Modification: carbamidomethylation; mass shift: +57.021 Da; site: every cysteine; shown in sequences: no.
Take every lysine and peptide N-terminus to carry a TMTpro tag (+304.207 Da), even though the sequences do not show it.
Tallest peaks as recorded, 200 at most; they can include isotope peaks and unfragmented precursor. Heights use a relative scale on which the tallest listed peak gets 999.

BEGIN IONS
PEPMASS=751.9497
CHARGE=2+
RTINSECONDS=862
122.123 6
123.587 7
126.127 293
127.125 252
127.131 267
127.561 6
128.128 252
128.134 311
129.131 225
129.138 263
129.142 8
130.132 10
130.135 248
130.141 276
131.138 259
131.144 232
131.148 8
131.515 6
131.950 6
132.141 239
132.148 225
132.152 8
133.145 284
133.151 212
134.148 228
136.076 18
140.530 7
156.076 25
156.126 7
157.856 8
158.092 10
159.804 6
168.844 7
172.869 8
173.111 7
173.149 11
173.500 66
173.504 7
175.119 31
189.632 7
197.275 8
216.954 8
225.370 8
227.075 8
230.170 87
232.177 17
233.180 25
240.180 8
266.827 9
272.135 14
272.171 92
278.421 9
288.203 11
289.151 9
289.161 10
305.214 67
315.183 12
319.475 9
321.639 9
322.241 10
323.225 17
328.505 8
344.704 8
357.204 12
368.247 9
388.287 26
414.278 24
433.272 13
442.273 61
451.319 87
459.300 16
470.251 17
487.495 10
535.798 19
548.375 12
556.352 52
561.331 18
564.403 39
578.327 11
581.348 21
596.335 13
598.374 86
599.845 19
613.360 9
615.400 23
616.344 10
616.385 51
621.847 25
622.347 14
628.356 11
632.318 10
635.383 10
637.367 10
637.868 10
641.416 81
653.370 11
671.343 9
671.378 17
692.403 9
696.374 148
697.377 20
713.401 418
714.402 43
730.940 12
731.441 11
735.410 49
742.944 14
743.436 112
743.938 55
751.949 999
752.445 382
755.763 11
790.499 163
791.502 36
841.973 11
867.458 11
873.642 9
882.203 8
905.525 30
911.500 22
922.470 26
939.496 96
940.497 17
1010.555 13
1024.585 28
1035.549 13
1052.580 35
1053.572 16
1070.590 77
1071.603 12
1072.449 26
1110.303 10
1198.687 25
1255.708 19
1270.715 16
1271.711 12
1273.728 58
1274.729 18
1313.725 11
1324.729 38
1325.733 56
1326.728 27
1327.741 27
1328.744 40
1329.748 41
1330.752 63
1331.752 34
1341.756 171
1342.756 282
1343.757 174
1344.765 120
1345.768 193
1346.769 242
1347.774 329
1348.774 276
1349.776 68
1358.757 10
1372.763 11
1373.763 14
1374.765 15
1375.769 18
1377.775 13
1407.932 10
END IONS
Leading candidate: HRDPELK
Match confidence: likely, 80%
Ions assigned: reporter ion = 126.127, reporter ion = 127.125, reporter ion = 127.131, reporter ion = 128.128, reporter ion = 128.134, reporter ion = 129.131, reporter ion = 129.138, reporter ion = 129.142, reporter ion = 130.132, reporter ion = 130.135, reporter ion = 130.141, reporter ion = 131.138, reporter ion = 131.144, reporter ion = 131.148, reporter ion = 132.141, reporter ion = 132.148, reporter ion = 132.152, reporter ion = 133.145, reporter ion = 133.151, reporter ion = 134.148, cleaved tag = 305.214, a1 = 414.278, b1 = 442.273, y1 = 451.319, b5 2+ = 470.251, y2 = 564.403, b2-NH3 = 581.348, b2 = 598.374, b3-NH3 = 696.374, b3-NH3 isotope = 697.377, b3 = 713.401, b3 isotope = 714.402, parent-H2O 2+ = 742.944, parent-NH3 2+ = 743.436, parent-NH3 2+ isotope = 743.938, parent 2+ = 751.949, parent 2+ isotope = 752.445, y4 = 790.499, y4 isotope = 791.502, y5 = 905.525, a5 = 911.500, b5-NH3 = 922.470, b5 = 939.496, b5 isotope = 940.497, a6 = 1024.585, b6-NH3 = 1035.549, b6 = 1052.580

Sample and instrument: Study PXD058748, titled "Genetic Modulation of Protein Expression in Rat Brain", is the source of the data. Derived from Rattus norvegicus. Experimental condition: material: whole brain. Proteins were proteolysed with trypsin. The fragmentation method was HCD, and the measurements were made on Orbitrap Fusion.